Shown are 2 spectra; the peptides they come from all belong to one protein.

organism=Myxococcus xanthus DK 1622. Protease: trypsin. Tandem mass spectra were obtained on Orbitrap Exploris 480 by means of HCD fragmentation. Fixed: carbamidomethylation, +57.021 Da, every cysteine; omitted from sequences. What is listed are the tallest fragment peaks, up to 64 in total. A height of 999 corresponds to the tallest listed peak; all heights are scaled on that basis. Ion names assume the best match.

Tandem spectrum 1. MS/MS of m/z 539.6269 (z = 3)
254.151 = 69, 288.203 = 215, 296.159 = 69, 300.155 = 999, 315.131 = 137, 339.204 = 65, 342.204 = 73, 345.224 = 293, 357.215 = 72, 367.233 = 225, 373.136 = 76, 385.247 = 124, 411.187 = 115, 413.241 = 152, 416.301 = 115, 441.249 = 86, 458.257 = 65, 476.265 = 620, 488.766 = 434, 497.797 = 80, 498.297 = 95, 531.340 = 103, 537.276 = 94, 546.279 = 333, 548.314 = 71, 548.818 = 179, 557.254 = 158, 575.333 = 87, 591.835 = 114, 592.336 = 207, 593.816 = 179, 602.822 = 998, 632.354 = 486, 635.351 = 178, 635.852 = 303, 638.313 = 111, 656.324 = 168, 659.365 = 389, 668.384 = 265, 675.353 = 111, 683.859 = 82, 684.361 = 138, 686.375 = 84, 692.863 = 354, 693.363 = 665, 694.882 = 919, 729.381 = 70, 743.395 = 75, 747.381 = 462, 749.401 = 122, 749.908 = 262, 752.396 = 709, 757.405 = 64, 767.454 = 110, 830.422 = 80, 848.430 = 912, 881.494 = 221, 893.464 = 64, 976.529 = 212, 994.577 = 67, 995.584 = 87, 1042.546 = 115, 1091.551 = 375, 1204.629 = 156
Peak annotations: {"y3": 345.224, "y4": 476.265, "y5": 575.333, "y6": 632.354, "y7": 747.381, "y8": 848.430, "y9": 976.529, "y9^2": 488.766, "y10": 1091.551, "y10^2": 546.279, "y11": 1204.629, "y11^2": 602.822, "y12^2": 659.365, "y13^2": 694.882, "y14^2": 752.396, "b3": 300.155, "b4": 413.241, "b10": 1042.546, "y4-H2O": 458.257, "y8-H2O": 830.422, "y10-H2O^2": 537.276, "y11-H2O^2": 593.816, "y14-H2O^2": 743.395, "a4": 385.247, "internal ILD": 342.204, "internal LDK": 357.215}
Putative peptide: LDAILDKTDGVMVAR (very high, 99%)

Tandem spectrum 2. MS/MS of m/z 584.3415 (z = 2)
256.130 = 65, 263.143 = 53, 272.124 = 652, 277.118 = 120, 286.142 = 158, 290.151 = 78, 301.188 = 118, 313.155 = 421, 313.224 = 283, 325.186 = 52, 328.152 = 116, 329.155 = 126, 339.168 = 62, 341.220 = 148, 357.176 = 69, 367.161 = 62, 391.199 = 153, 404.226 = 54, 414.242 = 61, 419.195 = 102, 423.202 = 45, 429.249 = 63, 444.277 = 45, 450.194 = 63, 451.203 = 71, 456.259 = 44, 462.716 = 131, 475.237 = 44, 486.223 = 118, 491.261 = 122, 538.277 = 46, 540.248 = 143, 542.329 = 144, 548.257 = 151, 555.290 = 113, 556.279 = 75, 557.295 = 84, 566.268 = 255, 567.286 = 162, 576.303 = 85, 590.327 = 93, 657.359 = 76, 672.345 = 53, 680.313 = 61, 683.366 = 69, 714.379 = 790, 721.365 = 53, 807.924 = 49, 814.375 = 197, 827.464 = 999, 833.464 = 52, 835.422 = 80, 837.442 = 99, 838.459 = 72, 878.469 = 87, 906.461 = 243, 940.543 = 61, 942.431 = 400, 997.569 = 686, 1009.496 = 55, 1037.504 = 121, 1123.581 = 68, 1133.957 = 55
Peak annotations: {"y3": 301.188, "y4": 429.249, "y5": 542.329, "y6": 657.359, "y7": 714.379, "y8": 827.464, "y8^2": 414.242, "y9": 940.543, "y10": 997.569, "b4": 341.220, "a4": 313.224, "internal LGD": 286.142, "internal DLQ": 357.176}
Putative peptide: AVGILGDLQGPK (very high, 99%)

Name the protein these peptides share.
Pyruvate kinase (pyk, Q1CYU9).

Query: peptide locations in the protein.
AVGILGDLQGPK (60-71), LDAILDKTDGVMVAR (229-243).

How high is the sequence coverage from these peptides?
Sequence coverage is 6% (27 of 477 residues).